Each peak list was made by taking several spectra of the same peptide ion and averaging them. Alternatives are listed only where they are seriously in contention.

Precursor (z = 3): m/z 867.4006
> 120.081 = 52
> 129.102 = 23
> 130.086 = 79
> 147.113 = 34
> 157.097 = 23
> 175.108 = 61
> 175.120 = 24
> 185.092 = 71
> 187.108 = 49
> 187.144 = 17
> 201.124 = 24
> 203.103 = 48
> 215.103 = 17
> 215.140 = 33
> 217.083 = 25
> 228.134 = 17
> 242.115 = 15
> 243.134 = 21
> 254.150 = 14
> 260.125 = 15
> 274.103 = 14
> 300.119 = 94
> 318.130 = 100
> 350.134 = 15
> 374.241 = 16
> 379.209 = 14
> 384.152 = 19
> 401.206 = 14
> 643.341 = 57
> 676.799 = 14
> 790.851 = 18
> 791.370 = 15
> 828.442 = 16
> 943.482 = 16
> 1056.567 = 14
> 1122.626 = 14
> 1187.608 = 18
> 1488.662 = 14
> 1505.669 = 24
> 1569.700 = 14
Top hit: TTDVTGTIELPEGVEM[+15.9949]VMPGDNIK and a potassium ion in place of a proton (+37.956 Da), position not fixed by the fragments, probability 45%; or TTDVTGTIELPEGVEMVM[+15.9949]PGDNIK, carrying a potassium ion in place of a proton (+37.956 Da) at an undetermined site, probability 15%
The site of the modification is ambiguous.
Peak identities, taking the likeliest candidate:
| m/z | ion |
|---|---|
| 129.102 | y_1-18 |
| 130.086 | y_1-17 |
| 147.113 | y_1 |
| 157.097 | int(GV) |
| 175.108 | a_2 |
| 185.092 | b_2-18 |
| 187.108 | int(DV-28) |
| 187.144 | int(TI-28) |
| 201.124 | int(VT) |
| 203.103 | b_2 |
| 215.103 | int(DV) |
| 215.140 | int(TI) |
| 217.083 | int(TD) |
| 228.134 | int(NI) |
| 242.115 | int(TGT-18) |
| 260.125 | int(TGT) |
| 300.119 | b_3-18 |
| 318.130 | b_3 |
| 374.241 | y_3 |
| 384.152 | int(PGDN) |
| 643.341 | y_6 |

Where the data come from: Species of origin: Escherichia coli. Fragmentation was done with HCD.